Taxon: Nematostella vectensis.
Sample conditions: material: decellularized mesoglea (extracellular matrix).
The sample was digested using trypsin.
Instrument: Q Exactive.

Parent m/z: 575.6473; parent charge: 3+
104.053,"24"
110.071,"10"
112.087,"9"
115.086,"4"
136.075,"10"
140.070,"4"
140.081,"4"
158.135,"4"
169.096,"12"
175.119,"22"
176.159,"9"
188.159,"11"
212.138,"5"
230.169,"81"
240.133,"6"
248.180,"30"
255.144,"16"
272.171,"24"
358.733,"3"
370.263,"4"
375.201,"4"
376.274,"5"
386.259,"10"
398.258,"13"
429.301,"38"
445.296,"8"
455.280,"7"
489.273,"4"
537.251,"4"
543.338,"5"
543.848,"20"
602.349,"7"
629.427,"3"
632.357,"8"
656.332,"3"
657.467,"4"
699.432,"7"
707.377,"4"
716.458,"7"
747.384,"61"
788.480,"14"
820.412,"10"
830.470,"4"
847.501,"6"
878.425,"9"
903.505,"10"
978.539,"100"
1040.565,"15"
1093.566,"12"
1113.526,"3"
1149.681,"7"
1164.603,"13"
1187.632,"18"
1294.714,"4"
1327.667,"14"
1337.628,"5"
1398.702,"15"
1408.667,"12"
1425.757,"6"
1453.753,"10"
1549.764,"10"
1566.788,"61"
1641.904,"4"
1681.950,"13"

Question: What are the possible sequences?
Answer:
#1 (tmt)-PAYADMMSK(tmt)PR (99%)

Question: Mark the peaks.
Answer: imm. M (104.05), imm. R-NH3 (112.09), imm. Y (136.08), y1 (175.12), whole tag (230.17), y2-NH3 (255.14), y2 (272.17), y4²⁺ (358.73), a2 (370.26), b2 (398.26), int. SK(tmt) (445.30), y3 (629.43), b4 (632.36), y4-NH3 (699.43), int. MMSK(tmt) (707.38), y4 (716.46), b5 (747.38), y5-NH3 (830.47), y5 (847.50), b6 (878.43), y6 (978.54), y7 (1093.57), y8 (1164.60), y9 (1327.67), y10 (1398.70), a9 (1425.76), b9 (1453.75)